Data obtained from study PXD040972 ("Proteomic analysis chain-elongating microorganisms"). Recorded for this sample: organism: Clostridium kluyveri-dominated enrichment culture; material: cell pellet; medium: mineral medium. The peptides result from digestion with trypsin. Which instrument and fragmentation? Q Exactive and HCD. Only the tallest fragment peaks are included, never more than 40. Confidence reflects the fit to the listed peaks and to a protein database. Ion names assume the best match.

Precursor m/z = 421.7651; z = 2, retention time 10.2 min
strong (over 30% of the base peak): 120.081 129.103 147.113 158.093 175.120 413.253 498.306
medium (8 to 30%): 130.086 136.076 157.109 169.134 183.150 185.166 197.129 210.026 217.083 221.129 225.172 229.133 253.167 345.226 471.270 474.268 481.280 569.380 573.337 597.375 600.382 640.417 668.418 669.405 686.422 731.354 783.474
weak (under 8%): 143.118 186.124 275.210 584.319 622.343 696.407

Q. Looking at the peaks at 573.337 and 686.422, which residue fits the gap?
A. The gap is 113.085, which matches leucine or isoleucine (L/I), residue mass 113.084.

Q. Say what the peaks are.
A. {"y1+": 175.120, "y3+": 345.226, "y4+": 474.268, "y5+": 573.337, "y6+": 686.422, "b4+": 498.306, "b5+": 597.375, "b6+": 668.418, "y1-H2O+": 157.109, "y1-NH3+": 158.093, "y2-NH3+": 229.133, "b2-NH3+": 253.167, "b4-NH3+": 481.280, "a5+": 569.380, "a6+": 640.417, "precursor-NH3++": 413.253}

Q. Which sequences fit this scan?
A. RIVEVAR (99%)

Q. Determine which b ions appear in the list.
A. b4, b5 and b6.

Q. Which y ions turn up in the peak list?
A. y1, y3, y4, y5 and y6.

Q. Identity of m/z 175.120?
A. At m/z 175.120: y1+, corresponding to the last residue (R), charge 1+.

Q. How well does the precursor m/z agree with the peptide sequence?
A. Taking 421.7640 as the calculated m/z, the error equals +2.7 ppm.